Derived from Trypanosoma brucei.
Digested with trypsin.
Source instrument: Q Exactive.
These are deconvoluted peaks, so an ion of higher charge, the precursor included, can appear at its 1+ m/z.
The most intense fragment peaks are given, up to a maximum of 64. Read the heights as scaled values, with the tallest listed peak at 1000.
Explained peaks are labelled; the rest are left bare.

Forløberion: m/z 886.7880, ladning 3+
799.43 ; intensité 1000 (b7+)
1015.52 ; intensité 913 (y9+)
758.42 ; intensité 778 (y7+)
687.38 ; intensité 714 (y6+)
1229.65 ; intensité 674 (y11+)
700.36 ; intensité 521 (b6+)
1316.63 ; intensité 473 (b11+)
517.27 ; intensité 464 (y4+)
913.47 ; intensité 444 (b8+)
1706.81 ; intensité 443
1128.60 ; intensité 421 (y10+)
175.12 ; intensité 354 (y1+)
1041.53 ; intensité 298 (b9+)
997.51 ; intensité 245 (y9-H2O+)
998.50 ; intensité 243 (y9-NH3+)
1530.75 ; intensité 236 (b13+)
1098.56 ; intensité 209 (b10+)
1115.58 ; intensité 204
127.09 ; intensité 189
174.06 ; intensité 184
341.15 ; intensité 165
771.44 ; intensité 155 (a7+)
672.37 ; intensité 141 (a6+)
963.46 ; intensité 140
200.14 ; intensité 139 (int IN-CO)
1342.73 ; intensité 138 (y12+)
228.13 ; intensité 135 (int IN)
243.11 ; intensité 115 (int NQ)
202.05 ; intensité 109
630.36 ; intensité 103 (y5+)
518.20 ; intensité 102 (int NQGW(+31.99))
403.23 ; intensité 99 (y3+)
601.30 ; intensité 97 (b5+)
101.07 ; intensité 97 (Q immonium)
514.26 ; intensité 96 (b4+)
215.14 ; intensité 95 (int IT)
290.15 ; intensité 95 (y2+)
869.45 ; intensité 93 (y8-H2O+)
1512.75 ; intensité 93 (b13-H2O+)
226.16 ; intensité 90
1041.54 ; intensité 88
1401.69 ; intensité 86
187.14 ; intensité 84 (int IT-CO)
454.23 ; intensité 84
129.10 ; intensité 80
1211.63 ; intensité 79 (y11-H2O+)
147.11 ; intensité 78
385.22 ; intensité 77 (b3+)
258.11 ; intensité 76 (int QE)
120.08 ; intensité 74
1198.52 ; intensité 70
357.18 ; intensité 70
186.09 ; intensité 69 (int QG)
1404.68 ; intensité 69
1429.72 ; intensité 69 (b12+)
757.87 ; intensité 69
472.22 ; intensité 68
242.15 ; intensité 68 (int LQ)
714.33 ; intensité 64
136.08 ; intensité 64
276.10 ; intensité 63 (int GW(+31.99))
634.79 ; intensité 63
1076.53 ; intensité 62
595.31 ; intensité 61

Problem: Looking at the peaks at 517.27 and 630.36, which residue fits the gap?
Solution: The interval measures 113.09 and matches leucine or isoleucine (L/I), residue mass 113.08.

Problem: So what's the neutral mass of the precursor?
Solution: The value is 2657.342 Da, the product of (m/z − 1.00728) and 3.

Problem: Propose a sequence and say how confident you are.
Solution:
  RVEESVVNQGW(+31.99)ITLQEAGINLDR 0.90

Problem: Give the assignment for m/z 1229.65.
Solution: Ion y11+ is the peak at m/z 1229.65: the last 11 residues (TLQEAGINLDR), charge 1+.